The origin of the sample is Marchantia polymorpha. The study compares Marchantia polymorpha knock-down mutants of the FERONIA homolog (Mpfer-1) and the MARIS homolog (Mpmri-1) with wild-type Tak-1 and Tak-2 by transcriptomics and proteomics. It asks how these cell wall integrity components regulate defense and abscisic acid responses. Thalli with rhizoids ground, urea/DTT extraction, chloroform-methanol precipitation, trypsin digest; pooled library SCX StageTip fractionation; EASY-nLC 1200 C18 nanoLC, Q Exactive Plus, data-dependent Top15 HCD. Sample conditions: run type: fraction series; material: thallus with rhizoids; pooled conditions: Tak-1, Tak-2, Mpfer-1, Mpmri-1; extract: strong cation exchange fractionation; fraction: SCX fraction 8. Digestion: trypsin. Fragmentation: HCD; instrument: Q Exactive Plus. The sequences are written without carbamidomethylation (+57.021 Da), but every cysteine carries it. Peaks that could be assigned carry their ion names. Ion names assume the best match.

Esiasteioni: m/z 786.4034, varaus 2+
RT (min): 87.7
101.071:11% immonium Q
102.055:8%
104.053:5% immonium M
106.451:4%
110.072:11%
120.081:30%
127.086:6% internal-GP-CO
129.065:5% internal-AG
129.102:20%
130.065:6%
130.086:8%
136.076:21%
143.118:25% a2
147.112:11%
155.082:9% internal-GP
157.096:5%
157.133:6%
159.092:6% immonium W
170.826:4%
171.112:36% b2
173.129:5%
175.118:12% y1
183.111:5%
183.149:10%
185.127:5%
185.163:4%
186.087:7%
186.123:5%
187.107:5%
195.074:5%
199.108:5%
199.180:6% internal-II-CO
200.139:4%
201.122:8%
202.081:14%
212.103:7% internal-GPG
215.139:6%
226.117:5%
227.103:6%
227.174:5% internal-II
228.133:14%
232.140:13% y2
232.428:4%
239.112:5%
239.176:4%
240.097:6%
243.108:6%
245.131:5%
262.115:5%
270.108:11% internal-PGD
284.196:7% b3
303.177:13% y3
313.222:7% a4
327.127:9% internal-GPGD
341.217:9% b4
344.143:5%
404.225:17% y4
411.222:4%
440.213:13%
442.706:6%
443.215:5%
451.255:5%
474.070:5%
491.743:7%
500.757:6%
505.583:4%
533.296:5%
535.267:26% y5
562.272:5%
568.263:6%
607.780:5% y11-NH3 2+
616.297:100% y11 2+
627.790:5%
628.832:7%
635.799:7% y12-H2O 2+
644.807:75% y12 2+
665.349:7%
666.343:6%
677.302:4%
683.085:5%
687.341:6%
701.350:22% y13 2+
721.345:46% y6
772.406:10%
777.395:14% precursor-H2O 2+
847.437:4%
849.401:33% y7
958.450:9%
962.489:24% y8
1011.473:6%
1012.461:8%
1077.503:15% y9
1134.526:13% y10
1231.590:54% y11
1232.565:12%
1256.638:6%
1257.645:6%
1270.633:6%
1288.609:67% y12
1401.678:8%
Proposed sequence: GIIGPGDLQWMTAGR - 99%
PTMs: none; Formula: C69H110N20O20S; Theoretical neutral mass: 1570.7926 Da; Precursor error: -0.2 ppm; Intensity explained: 61%; Backbone bonds with an ion: 13 of 14; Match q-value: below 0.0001; Neutral mass: 1570.792 Da